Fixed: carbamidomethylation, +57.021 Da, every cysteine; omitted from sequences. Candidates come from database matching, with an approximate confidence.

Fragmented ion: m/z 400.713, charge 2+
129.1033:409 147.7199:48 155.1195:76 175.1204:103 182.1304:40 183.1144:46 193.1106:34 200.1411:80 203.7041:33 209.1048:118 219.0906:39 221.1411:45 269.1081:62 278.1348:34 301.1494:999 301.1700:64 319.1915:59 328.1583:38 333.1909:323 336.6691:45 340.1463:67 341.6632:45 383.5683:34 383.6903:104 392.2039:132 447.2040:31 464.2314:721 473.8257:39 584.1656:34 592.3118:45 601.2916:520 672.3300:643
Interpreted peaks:
175.1204 → y1
182.1304 → b2-H2O
183.1144 → b2-NH3
200.1411 → b2
209.1048 → internal-AH
269.1081 → internal-HM
301.1494 → y5(2+)
319.1915 → b3-H2O
328.1583 → y6-NH3(2+)
333.1909 → y3
336.6691 → y6(2+)
340.1463 → internal-AHM
392.2039 → precursor-NH3(2+)
447.2040 → y4-NH3
464.2314 → y4
601.2916 → y5
672.3300 → y6
Top hit: KAHMGTR - 99%
Monoisotopic mass: 799.4123 Da | Intensity explained: 79% | Cleavages seen: 5 of 6 | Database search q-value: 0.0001 | Order not fixed by the main ion series: G5-T6

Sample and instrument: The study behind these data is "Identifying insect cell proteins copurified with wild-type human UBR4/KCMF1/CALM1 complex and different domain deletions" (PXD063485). organism=Trichoplusia ni. The digest was prepared with trypsin. The instrument was Orbitrap Exploris 480, and the fragmentation method was HCD.